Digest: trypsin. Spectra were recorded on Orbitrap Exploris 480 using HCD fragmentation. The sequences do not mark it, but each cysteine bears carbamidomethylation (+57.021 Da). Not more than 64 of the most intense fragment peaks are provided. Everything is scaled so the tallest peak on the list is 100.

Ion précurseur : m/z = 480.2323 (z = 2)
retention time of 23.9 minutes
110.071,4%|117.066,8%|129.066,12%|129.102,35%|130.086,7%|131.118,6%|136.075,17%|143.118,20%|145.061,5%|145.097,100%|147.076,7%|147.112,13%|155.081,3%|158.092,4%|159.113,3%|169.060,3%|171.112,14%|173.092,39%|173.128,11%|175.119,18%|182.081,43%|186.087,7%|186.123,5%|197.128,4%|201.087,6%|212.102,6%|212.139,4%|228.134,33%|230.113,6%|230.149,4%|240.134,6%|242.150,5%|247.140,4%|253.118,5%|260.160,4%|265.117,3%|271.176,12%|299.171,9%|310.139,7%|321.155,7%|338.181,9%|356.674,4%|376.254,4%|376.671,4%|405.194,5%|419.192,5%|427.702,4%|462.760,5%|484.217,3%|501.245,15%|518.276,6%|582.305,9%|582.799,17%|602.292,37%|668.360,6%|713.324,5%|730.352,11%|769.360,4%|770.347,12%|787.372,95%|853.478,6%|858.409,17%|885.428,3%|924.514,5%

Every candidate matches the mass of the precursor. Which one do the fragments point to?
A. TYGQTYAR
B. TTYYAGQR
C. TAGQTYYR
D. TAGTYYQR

C, i.e. TAGQTYYR.

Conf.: confident, 99%
Assigned peaks: 145.097 [a2], 787.372 [y6], 173.092 [b2], 602.292 [y4], 175.119 [y1], 136.075 [Imm-Y], 858.409 [y7], 501.245 [y3], 129.066 [internal-AG], 770.347 [y6-NH3], 730.352 [y5], 338.181 [y2], 186.087 [internal-GQ], 321.155 [y2-NH3], 230.113 [b3], 212.102 [b3-H2O], 713.324 [y5-NH3], 356.674 [y5-H2O²⁺], 158.092 [y1-NH3], 769.360 [y6-H2O], 155.081 [b2-H2O], 484.217 [y3-NH3], 265.117 [internal-TY]